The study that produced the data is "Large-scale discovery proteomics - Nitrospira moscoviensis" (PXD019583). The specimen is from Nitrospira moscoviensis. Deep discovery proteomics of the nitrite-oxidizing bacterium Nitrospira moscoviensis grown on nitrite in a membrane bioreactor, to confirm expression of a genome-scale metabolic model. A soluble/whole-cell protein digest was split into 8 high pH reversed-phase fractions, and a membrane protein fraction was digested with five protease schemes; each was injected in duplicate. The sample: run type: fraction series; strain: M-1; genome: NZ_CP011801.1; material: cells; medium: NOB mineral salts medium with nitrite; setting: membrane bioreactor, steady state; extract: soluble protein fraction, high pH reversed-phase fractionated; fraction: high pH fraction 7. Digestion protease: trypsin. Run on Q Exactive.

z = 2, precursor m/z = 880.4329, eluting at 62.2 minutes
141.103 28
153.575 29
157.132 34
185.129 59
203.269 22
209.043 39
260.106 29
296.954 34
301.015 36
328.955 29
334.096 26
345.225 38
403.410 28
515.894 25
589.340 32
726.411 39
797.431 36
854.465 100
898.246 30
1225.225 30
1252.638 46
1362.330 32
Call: IAMQSDLM(ox)GAHMLGIR
Confidence: low, 60%
Runners-up: IAM(ox)QSDLMGAHMLGIR (very low, 30%)
These differ only in where the modification sits.
Source protein: Methylenetetrahydrofolate reductase (metF, A0A0K2G846)
Organism: Nitrospira moscoviensis
Measured neutral mass: 1758.851 Da
Identified fragments under the best match: 157.132 a2 | 185.129 b2 | 260.106 internal-MQ | 345.225 y3 | 589.340 y5 | 726.411 y6 | 797.431 y7 | 854.465 y8 | 1252.638 y12-CH4SO